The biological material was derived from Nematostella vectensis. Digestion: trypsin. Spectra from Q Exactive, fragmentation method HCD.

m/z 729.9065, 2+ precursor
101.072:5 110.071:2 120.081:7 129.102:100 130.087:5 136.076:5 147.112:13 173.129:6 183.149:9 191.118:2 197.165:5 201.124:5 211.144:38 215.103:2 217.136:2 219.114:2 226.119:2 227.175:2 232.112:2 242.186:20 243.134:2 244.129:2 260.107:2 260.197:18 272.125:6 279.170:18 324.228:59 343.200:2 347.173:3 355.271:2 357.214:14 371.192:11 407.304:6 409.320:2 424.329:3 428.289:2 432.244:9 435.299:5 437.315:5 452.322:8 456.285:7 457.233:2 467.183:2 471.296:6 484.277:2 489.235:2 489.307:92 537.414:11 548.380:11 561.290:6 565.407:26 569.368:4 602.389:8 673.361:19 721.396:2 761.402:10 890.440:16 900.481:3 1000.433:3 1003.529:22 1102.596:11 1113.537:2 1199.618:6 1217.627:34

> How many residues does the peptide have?
13 residues.

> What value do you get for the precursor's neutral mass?
It is 1457.798 Da, since (m/z − 1.00728) × 2 gives that value.

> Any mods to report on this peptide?
No, none.

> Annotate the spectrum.
y1-18 at 129.102 | y1-17 at 130.087 | y1 at 147.112 | b2 at 242.186 | y2 at 260.197 | int(KDV) at 343.200 | b3 at 357.214 | a4 at 428.289 | y4 at 432.244 | b4 at 456.285 | y5 at 561.290 | b5 at 569.368 | y12(2+) at 673.361 | precursor-17(2+) at 721.396 | y7 at 761.402 | y8 at 890.440 | y9 at 1003.529 | y10 at 1102.596 | b11 at 1199.618 | y11 at 1217.627

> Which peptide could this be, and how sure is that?
IKDVLESLEGDLK [99%]

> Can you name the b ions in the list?
b2, b3, b4, b5 and b11.

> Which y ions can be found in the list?
y1, y2, y4, y5, y7, y8, y9, y10, y11 and y12.